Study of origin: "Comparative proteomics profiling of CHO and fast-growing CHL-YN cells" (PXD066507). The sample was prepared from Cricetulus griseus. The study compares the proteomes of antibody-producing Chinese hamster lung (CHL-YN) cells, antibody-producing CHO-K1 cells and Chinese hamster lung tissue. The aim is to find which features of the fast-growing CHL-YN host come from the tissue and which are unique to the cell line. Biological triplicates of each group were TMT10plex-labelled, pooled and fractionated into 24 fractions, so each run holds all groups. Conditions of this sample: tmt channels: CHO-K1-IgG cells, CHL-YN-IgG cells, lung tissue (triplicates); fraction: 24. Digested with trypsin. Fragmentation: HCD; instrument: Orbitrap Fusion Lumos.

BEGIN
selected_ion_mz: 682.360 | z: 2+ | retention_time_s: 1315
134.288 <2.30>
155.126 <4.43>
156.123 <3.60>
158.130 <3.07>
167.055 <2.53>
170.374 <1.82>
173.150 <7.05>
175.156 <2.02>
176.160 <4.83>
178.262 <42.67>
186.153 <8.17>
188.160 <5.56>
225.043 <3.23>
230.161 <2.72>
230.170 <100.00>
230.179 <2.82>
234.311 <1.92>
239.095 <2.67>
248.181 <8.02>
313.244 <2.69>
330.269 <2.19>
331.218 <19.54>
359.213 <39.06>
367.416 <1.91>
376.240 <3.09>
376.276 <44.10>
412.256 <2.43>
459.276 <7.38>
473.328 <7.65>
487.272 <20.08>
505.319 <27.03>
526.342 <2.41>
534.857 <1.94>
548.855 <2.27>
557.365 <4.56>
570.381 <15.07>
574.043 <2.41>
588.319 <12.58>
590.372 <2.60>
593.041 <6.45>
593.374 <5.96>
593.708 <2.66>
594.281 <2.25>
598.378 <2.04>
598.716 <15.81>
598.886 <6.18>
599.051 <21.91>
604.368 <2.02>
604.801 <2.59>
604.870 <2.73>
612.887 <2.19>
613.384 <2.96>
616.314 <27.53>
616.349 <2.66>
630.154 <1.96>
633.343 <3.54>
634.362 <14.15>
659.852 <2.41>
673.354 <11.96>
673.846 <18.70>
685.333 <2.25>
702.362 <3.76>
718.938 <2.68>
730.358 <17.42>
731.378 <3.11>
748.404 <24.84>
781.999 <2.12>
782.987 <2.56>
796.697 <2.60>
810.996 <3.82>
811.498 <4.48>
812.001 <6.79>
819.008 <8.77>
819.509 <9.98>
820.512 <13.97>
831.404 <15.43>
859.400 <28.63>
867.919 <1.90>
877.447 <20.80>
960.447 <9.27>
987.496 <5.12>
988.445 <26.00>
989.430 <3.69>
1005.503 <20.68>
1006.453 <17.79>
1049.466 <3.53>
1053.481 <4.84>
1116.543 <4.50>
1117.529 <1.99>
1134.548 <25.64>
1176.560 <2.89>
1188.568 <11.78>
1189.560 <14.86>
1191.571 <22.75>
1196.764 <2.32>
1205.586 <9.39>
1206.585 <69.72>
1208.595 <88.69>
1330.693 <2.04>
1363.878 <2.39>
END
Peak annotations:
376.276 y1 +K[TMT6plex]
505.319 y2 +E
634.362 y3 +E
748.404 y4 +N
877.447 y5 +E
1005.503 y6 +Q
359.213 b1 +[TMT6plex]-E
487.272 b2 +Q
616.314 b3 +E
730.358 b4 +N
859.400 b5 +E
988.445 b6 +E
616.349 y3-H2O
731.378 y4-NH3
987.496 y6-H2O
331.218 a1
459.276 a2
588.319 a3
702.362 a4
831.404 a5
960.447 a6
673.354 p-H2O 2+
673.846 p-NH3 2+
230.170 whole tag
Putative peptide: [TMT6plex]-EQENEEK[TMT6plex]
Confidence in the match: 0.99
PTMs: a TMT 6/10/11-plex tag on the N-terminus and a TMT 6/10/11-plex tag on K7 | Theoretical neutral mass: 1362.7033 Da | Intensity explained: 47% | Bond coverage: 6 of 6 | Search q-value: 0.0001 | Precursor neutral mass: 1362.705 Da